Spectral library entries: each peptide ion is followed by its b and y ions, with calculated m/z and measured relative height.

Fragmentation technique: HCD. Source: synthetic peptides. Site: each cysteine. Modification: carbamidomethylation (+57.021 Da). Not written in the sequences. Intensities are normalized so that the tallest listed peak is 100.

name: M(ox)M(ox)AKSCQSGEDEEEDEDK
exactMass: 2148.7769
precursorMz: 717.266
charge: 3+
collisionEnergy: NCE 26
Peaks
(262.14 30.3) (y2) | (295.08 39.1) (b2) | (435.17 30.9) (b7^2+) | (478.69 75.0) (b8^2+) | (506.21 47.9) (y4)
(507.20 31.5) (b9^2+) | (571.72 61.7) (b10^2+) | (597.72 21.9) (y10^2+) | (629.23 47.1) (b11^2+) | (635.25 49.1) (y5)
(641.23 20.1) (y11^2+) | (693.75 28.0) (b12^2+) | (705.26 22.8) (y12^2+) | (764.29 55.5) (y6) | (869.33 28.5) (b7)
(892.84 35.3) (y15^2+) | (893.34 56.2) (y7) | (928.36 87.1) (y16^2+) | (1008.36 100.0) (y8) | (1137.41 50.6) (y9)
(1194.43 99.2) (y10) | (1281.46 75.9) (y11)
//

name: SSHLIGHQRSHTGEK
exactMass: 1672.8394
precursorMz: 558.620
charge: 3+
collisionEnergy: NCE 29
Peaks
(147.11 12.5) (y1) | (276.16 3.6) (y2) | (312.13 44.4) (b3) | (333.18 5.3) (y3) | (425.21 28.3) (b4)
(434.22 4.1) (y4) | (538.30 11.4) (b5) | (540.27 9.3) (y9^2+) | (568.78 46.4) (y10^2+) | (620.82 4.5) (b11^2+)
(625.32 100.0) (y11^2+) | (681.87 96.0) (y12^2+) | (699.85 5.3) (b13^2+) | (750.39 20.2) (y13^2+) | (764.37 25.0) (b14^2+)
//

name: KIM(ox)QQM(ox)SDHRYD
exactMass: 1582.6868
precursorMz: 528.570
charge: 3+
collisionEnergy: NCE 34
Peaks
(134.04 39.6) (y1) | (195.11 2.8) (b3^2+) | (242.19 14.7) (b2) | (259.14 11.3) (b4^2+) | (295.64 43.3) (y4^2+)
(297.11 6.9) (y2) | (323.17 21.6) (b5^2+) | (353.15 8.5) (y5^2+) | (389.22 12.9) (b3) | (396.67 12.2) (y6^2+)
(453.21 33.8) (y3) | (470.18 10.8) (y7^2+) | (534.21 5.8) (y8^2+) | (566.25 8.9) (b9^2+) | (590.27 100.0) (y4)
(598.24 9.3) (y9^2+) | (644.30 8.2) (b10^2+) | (645.34 29.7) (b5) | (671.76 40.1) (y10^2+) | (705.30 24.1) (y5)
(728.30 25.9) (y11^2+) | (792.33 49.7) (y6) | (939.36 7.3) (y7) | (994.43 4.4) (b8) | (1067.42 3.6) (y8)
//

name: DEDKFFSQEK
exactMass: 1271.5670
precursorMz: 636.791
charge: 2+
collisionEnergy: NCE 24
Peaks
(147.11 23.0) (y1) | (245.08 27.0) (b2) | (276.16 13.8) (y2) | (360.10 19.1) (b3) | (404.21 6.2) (y3)
(457.24 29.9) (y7^2+) | (488.20 14.7) (b4) | (491.25 37.5) (y4) | (514.76 99.8) (y8^2+) | (563.74 2.3) (b9^2+)
(579.28 63.0) (y9^2+) | (635.27 28.0) (b5) | (638.31 66.3) (y5) | (782.34 19.2) (b6) | (785.38 100.0) (y6)
(869.37 4.5) (b7) | (913.48 17.5) (y7) | (997.43 9.7) (b8) | (1028.50 25.0) (y8) | (1126.47 13.4) (b9)
//

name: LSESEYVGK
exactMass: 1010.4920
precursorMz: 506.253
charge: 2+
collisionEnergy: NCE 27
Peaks
(147.11 3.8) (y1) | (201.12 57.3) (b2) | (204.13 25.0) (y2) | (303.20 11.6) (y3) | (330.17 3.3) (b3)
(406.20 2.5) (y7^2+) | (417.20 2.0) (b4) | (449.71 5.3) (y8^2+) | (466.27 11.1) (y4) | (595.31 11.0) (y5)
(682.34 50.3) (y6) | (709.30 1.6) (b6) | (808.37 1.2) (b7) | (811.38 85.1) (y7) | (898.42 100.0) (y8)
//

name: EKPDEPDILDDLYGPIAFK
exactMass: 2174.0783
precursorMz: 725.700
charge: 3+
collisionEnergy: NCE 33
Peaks
(147.11 31.9) (y1) | (258.14 12.8) (b2) | (294.18 32.8) (y2) | (365.22 34.3) (y3) | (398.22 5.5) (y7^2+)
(470.22 14.1) (b4) | (575.36 32.1) (y5) | (599.27 11.8) (b5) | (632.38 100.0) (y6) | (634.29 10.7) (b11^2+)
(795.44 87.5) (y7) | (908.52 13.9) (y8) | (1023.55 8.7) (y9) | (1138.58 7.5) (y10) | (1267.57 35.3) (b11)
(1380.65 7.5) (b12)
//

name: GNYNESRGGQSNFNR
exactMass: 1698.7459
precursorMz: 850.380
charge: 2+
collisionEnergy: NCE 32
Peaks
(172.07 16.5) (b2) | (175.12 46.3) (y1) | (289.16 11.9) (y2) | (335.14 4.9) (b3) | (436.23 6.1) (y3)
(449.18 4.8) (b4) | (518.26 4.7) (y9^2+) | (550.27 12.6) (y4) | (561.77 100.0) (y10^2+) | (578.22 4.2) (b5)
(637.31 18.0) (y5) | (683.32 3.7) (y12^2+) | (706.30 5.2) (b13^2+) | (764.85 5.5) (y13^2+) | (765.36 19.8) (y6)
(821.35 37.1) (b7) | (821.87 5.3) (y14^2+) | (822.39 20.4) (y7) | (879.41 75.3) (y8) | (935.40 6.0) (b9)
(1063.46 12.2) (b10) | (1150.49 6.0) (b11) | (1264.53 15.1) (b12) | (1411.60 5.8) (b13) | (1525.64 19.3) (b14)
//

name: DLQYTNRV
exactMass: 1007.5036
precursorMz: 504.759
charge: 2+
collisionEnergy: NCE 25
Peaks
(118.09 2.0) (y1) | (229.12 30.0) (b2) | (245.14 1.2) (y4^2+) | (274.19 2.4) (y2) | (326.67 0.5) (y5^2+)
(357.18 27.0) (b3) | (388.23 11.5) (y3) | (390.70 26.9) (y6^2+) | (446.22 3.8) (b7^2+) | (447.25 3.5) (y7^2+)
(489.28 40.6) (y4) | (520.24 4.9) (b4) | (621.29 1.2) (b5) | (652.34 100.0) (y5) | (780.40 47.9) (y6)
(891.43 1.2) (b7)
//